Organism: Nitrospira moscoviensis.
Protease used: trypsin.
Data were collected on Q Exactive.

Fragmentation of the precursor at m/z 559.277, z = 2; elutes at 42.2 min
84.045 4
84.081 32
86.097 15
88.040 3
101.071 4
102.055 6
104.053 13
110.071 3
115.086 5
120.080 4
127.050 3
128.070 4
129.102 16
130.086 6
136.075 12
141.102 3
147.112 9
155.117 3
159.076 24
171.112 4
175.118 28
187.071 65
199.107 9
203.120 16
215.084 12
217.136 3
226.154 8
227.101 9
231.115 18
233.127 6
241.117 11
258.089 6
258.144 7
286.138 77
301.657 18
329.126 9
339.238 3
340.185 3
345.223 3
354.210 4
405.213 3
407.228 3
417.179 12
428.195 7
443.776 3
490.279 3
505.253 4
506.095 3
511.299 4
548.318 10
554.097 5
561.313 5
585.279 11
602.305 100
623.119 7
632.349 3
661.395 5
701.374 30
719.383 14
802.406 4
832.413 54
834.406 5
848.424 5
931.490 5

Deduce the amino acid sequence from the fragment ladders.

In neutral form, the 2+ precursor at m/z 559.277 has a mass of 1116.539 Da.

y ladder, read from the C-terminal end, beginning with water plus a proton (19.018):
y1 175.118: +156.100 = R
y3 345.223: +170.105 = a mass that would fit A + V, or G + L/I
y4 505.253: +160.030 = C(+57.02)
y5 602.305: +97.052 = P
y6 701.374: +99.069 = V
y7 832.413: +131.039 = M
y8 931.490: +99.077 = V
MH+ minus the last y ion: 186.06 = a mass that would fit A + D, or E + G

b ladder, starting at 1.007 for a proton, read from the N-terminus:
b(n) 187.071: +186.064 = a mass that would fit W, or A + D, or E + G
b(n) 286.138: +99.067 = V
b(n) 417.179: +131.041 = M

Together the steps give <gap 186.064>VMVPC(cam)<gap 170.105>R, with each open stretch written as its mass.

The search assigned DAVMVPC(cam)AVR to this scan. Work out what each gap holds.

186.064 = DA (calculated 186.064)
170.105 = AV (calculated 170.106)
Its calculated mass is 1116.542 Da, and the precursor gives 1116.539.

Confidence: high
Peak assignments: 602.305 is y5, 286.138 is b3, 187.071 is b2, 832.413 is y7, 701.374 is y6, 175.118 is y1, 159.076 is a2, 231.115 is int VM, 301.657 is y5²⁺, 203.120 is int VM-CO, 104.053 is Imm-M, 417.179 is b4, 585.279 is y5-NH3, 329.126 is int PC(cam)A, 258.144 is a3, 428.195 is int VPC(cam)A, 258.089 is int PC(cam), 931.490 is y8, 171.112 is int AV, 505.253 is y4, 345.223 is y3, 88.040 is a1